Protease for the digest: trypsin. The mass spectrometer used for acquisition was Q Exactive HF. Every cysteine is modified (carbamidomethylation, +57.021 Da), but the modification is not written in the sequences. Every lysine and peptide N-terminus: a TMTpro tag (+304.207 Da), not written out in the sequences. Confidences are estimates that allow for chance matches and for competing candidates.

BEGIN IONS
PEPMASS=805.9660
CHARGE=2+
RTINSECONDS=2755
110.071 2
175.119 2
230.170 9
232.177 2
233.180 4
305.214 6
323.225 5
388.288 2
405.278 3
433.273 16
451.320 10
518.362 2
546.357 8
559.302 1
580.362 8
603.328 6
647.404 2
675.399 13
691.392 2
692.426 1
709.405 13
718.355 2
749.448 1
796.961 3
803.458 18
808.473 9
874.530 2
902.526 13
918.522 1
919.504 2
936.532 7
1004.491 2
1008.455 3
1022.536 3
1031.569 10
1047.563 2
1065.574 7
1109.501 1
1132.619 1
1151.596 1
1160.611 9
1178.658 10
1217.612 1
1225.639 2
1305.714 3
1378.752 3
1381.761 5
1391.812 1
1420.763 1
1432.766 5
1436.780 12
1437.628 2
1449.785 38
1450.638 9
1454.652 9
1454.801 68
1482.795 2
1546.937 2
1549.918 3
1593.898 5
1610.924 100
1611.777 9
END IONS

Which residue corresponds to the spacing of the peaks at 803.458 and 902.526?
The spacing of 99.068 matches valine (V), whose residue mass is 99.068.

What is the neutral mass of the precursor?
That works out to 1609.917 Da: (m/z − 1.00728) × 2.

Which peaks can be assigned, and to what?
451.32 (y1), 580.36 (y2), 709.41 (y3), 808.47 (y4), 936.53 (y5), 1065.57 (y6), 1178.66 (y7), 433.27 (b1), 546.36 (b2), 675.40 (b3), 803.46 (b4), 902.53 (b5), 1031.57 (b6), 1160.61 (b7), 691.39 (y3-H2O), 918.52 (y5-H2O), 919.50 (y5-NH3), 1047.56 (y6-H2O), 405.28 (a1), 518.36 (a2), 647.40 (a3), 874.53 (a5), 1132.62 (a7), 796.96 (prec-H2O^2), 1610.92 (prec), 305.21 (tag ion)

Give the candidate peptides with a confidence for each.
{"QLEQVEEK": "near certain, 99%"}

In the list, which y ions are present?
y1, y2, y3, y4, y5, y6 and y7.

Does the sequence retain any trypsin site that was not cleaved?
No site was missed.

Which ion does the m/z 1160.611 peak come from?
The peak at m/z 1160.611 comes from b7, that is, the first 7 residues (QLEQVEE), charge 1+.